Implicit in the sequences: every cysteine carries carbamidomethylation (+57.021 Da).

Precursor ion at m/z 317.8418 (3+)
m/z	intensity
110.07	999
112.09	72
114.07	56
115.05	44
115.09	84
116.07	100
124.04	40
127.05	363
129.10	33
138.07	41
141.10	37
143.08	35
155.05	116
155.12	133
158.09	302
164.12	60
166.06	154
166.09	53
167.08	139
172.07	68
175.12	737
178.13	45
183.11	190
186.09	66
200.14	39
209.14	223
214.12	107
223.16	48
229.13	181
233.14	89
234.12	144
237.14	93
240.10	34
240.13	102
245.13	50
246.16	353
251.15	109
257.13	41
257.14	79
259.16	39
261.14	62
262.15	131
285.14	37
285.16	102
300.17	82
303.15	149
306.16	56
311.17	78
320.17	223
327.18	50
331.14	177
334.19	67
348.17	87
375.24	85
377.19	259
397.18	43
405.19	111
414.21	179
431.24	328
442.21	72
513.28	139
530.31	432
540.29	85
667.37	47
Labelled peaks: 110.07: immonium H, 175.12: y1, 530.31: y5, 246.16: y2, 431.24: y4, 158.09: y1-NH3, 209.14: int(HV-CO), 229.13: y2-NH3, 414.21: y4-NH3, 513.28: y5-NH3, 155.05: b2-NH3, 405.19: b4-NH3, 251.15: int(IH), 214.12: int(VN), 285.16: b3, 237.14: int(HV), 115.09: int(AA-CO), 300.17: y3-NH3, 257.14: y5-NH3++, 112.09: immonium R-NH3, 172.07: b2, 334.19: y6++, 186.09: int(NA), 223.16: int(IH-CO), 667.37: y6, 257.13: int(NAA), 143.08: int(AA)
Match: GNIHVNAAR, 0.99
Mods: none
Elemental formula: C39H66N16O12
Precursor error: -1.1 ppm
Explained intensity: 59%
Backbone bonds with an ion: 6 of 8
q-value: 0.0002
Organism: Fusobacterium nucleatum
Measured neutral mass: 950.504 Da
Order taken from the database: G1-N2, N6-A7

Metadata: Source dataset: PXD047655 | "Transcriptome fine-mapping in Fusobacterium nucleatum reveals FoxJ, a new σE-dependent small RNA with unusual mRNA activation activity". In terms of species, the sample is from Fusobacterium nucleatum subsp. nucleatum ATCC 23726. Sample details: strain: ATCC 23726; material: cells; genome: NZ_CP028109.1. Proteolysis was carried out with trypsin. Spectra were recorded on Orbitrap Fusion using HCD fragmentation.